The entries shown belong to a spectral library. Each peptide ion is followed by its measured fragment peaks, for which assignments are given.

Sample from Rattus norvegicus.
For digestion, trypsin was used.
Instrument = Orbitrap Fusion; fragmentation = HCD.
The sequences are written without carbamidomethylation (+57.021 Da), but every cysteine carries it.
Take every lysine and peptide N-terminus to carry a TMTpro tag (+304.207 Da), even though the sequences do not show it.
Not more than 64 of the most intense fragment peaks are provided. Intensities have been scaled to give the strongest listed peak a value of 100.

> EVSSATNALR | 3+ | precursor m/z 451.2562
120.081 [12.0]
136.076 [4.8]
141.102 [5.2]
147.077 [3.0]
156.113 [2.0]
157.061 [3.6]
157.134 [3.7]
158.093 [9.1] [y(1)-NH3]
159.077 [3.8] [internal SA]
171.149 [4.1]
173.150 [1.8]
175.119 [36.0] [y(1)]
181.061 [2.0]
186.088 [4.3] [internal NA]
216.098 [10.4] [internal TN]
220.119 [3.6]
225.779 [9.0]
230.171 [32.8]
232.177 [7.3]
233.181 [14.7]
248.194 [1.8]
249.087 [3.7]
269.125 [3.6] [internal ATN-H2O]
271.176 [6.7] [y(2)-NH3]
275.126 [3.8]
287.135 [9.2] [internal ATN]
288.204 [6.2] [y(2)]
299.172 [1.9] [internal NAL]
305.215 [30.1] [cleaved tag]
319.141 [5.4]
323.225 [4.6]
359.241 [11.3] [y(3)]
388.289 [6.2]
391.263 [2.9]
392.247 [9.2]
406.263 [16.9] [a(1)]
406.299 [4.2]
419.258 [29.1]
433.255 [3.2]
434.258 [100.0] [b(1)]
434.293 [8.6]
456.258 [8.6] [y(4)-NH3]
473.284 [21.2] [y(4)]
504.348 [4.1]
505.331 [9.4] [a(2)]
522.358 [11.2]
530.306 [3.5]
532.343 [9.9]
533.326 [26.1] [b(2)]
539.317 [3.1]
574.332 [28.0] [y(5)]
601.364 [4.9]
602.348 [12.3] [b(3)-H2O]
619.412 [6.0]
620.358 [10.1] [b(3)]
627.358 [3.5] [y(6)-H2O]
645.369 [13.1] [y(6)]
679.394 [1.8] [a(4)]
689.380 [12.8] [b(4)-H2O]
703.398 [3.4]
707.391 [4.8] [b(4)]
714.389 [3.4] [y(7)-H2O]
732.401 [10.6] [y(7)]
819.432 [4.6] [y(8)]
Confidence in the match: 0.99

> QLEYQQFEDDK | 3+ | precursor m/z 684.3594
120.081 [33.9] [F immonium]
136.076 [76.1] [Y immonium]
146.093 [3.9]
147.044 [2.3]
175.119 [2.1]
181.098 [10.2]
186.092 [2.3]
207.643 [2.0]
227.067 [2.2]
230.129 [3.4]
230.171 [9.6]
231.113 [10.1]
232.177 [2.2]
233.181 [4.2]
239.114 [5.9]
240.098 [7.4]
243.134 [2.6] [internal LE]
247.108 [5.9]
248.140 [3.3]
249.124 [6.7] [internal FE-CO]
257.125 [4.2] [internal QQ]
259.108 [2.7] [internal FE-H2O]
265.119 [1.5]
273.682 [1.6]
275.103 [4.9]
277.119 [4.2] [internal FE]
292.130 [15.0] [internal YQ]
303.178 [6.3]
305.215 [14.5] [cleaved tag]
322.241 [2.3]
338.204 [2.3]
342.146 [4.3]
387.167 [2.1]
388.289 [7.4]
403.162 [4.4]
405.279 [7.3] [a(1)]
414.279 [1.9]
420.188 [1.6] [internal YQQ]
432.271 [2.1]
433.274 [54.4] [b(1)]
442.274 [5.7]
451.321 [26.5] [y(1)]
500.285 [1.7]
518.364 [6.7] [a(2)]
529.332 [2.2] [b(2)-NH3]
546.358 [38.4] [b(2)]
547.794 [1.5]
566.348 [18.9] [y(2)]
647.406 [11.9] [a(3)]
663.366 [1.7] [y(3)-H2O]
674.398 [3.9]
675.401 [100.0] [b(3)]
681.376 [21.6] [y(3)]
792.407 [4.8] [y(4)-H2O]
810.418 [13.4] [y(4)]
810.469 [7.7] [a(4)]
838.465 [21.8] [b(4)]
855.491 [4.4]
938.528 [2.6] [a(5)]
957.488 [6.6] [y(5)]
966.524 [10.9] [b(5)]
983.551 [1.7]
1068.520 [1.6] [y(6)-NH3]
1094.584 [2.0] [b(6)]
Confidence in the match: 0.99